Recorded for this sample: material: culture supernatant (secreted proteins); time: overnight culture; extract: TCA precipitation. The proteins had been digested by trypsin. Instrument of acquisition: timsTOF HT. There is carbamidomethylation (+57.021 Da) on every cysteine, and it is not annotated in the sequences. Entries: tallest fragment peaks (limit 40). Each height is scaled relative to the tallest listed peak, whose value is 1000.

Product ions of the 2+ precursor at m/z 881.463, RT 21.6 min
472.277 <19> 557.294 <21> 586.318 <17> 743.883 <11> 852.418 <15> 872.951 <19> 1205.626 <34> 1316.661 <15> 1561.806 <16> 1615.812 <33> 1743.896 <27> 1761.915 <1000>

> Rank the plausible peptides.
- ISNLEPQKHENPVEK: 99%

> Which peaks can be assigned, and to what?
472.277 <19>[y4] 557.294 <21>[b5] 586.318 <17>[y5] 743.883 <11>[b13++] 852.418 <15>[y7] 872.951 <19>[prec-NH3++] 1205.626 <34>[y10] 1316.661 <15>[y11-H2O] 1561.806 <16>[y13] 1615.812 <33>[b14] 1743.896 <27>[?] 1761.915 <1000>[prec]

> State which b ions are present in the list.
b5, b13 and b14.